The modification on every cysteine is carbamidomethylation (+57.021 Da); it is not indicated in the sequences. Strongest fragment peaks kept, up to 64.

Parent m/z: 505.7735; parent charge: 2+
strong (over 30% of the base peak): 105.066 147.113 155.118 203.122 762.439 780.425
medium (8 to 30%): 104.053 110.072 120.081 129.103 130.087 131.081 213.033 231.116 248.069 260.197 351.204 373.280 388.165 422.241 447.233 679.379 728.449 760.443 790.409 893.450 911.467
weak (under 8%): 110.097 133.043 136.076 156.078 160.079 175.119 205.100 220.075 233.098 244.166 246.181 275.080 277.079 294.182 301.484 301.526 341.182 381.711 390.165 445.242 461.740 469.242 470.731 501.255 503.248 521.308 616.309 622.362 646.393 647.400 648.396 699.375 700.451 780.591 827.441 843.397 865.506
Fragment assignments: 780.43: y8 | 203.12: a2 | 147.11: y1 | 679.38: y7 | 129.10: y1-H2O | 231.12: b2 | 422.24: y4 | 911.47: y9 | 130.09: y1-NH3 | 351.20: y3 | 104.05: imm(M) | 120.08: imm(F) | 447.23: y9-H2O++ | 893.45: y9-H2O | 521.31: y5 | 622.36: y6 | 294.18: y2 | 205.10: internal MT-CO | 233.10: internal MT | 381.71: y8-H2O++
Peptide candidates:
1. VMTGTVAGFK - fairly high
Mods: none
Theoretical neutral mass: 1009.5267 Da
Precursor mass error: +5.7 ppm
Backbone bonds with an ion: 9 of 9
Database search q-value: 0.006
Organism: Gallus gallus
Order not fixed by the main ion series: none

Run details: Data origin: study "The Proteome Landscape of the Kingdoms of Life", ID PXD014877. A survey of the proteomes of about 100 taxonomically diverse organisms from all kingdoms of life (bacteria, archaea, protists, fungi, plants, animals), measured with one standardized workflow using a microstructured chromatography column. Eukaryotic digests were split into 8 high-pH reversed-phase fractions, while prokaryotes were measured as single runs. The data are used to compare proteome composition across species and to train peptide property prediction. Automated in-StageTip (PreOmics iST) lysis, reduction and alkylation at 95 °C, trypsin/LysC digestion; eukaryotic peptides fractionated into 8 high-pH reversed-phase fractions; nanoLC on uPAC micropillar columns, label-free DDA on Q Exactive HF-X. Recorded for this sample: organism: Gallus gallus; fraction: high-pH fraction 7. The enzyme used for digestion was trypsin. Fragmentation type: HCD.